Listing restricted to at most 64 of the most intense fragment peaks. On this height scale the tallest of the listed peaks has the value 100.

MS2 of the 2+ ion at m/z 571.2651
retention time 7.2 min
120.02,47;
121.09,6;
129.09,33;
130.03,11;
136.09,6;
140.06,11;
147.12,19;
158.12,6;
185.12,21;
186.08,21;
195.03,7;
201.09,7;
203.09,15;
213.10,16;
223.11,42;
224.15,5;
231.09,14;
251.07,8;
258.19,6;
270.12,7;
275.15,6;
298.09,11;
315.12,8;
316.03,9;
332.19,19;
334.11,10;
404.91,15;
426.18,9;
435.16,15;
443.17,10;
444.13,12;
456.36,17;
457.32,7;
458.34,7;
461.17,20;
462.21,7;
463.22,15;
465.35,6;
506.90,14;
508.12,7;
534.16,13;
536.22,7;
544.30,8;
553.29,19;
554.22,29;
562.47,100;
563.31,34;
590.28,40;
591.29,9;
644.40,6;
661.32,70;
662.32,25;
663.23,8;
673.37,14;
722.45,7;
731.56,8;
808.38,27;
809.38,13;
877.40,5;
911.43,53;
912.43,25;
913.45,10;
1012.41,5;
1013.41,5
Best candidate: ETCFAEEGKK
Reliability: secure
Close rivals: -
Modifications: none
Calculated monoisotopic mass: 1140.5121 Da
Error: +3.1 ppm
Organism: Homo sapiens
Assigned peaks: 120.02: immonium F; 129.09: y1-H2O; 147.12: y1; 203.09: a2; 213.10: b2-H2O; 231.09: b2; 258.19: y2-NH3; 275.15: y2; 315.12: y3-NH3; 316.03: b3-H2O; 332.19: y3; 334.11: b3; 404.91: y7++; 443.17: y4-H2O; 444.13: y4-NH3; 456.36: y8++; 461.17: y4; 462.21: y4 isotope; 463.22: b4-H2O; 506.90: y9++; 534.16: b5-H2O; 562.47: parent-H2O++; 590.28: y5; 591.29: y5 isotope; 644.40: y6-NH3; 661.32: y6; 662.32: y6 isotope; 808.38: y7; 809.38: y7 isotope; 911.43: y8; 912.43: y8 isotope; 1012.41: y9

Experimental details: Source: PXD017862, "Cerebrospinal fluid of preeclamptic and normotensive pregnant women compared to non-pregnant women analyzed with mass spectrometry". Organism(s): Homo sapiens. The study asks whether pregnancy-related proteins in cerebrospinal fluid are associated with preeclampsia. CSF collected at spinal anesthesia from preeclamptic women, normotensive pregnant women and non-pregnant women was compared by label-free proteomics. Sample details: material: cerebrospinal fluid; clinical group: non-pregnant. The protease used was trypsin. For these measurements the instrument was Orbitrap Fusion Lumos and fragmentation was done by HCD. Fragment m/z values are accurate only to about 0.5.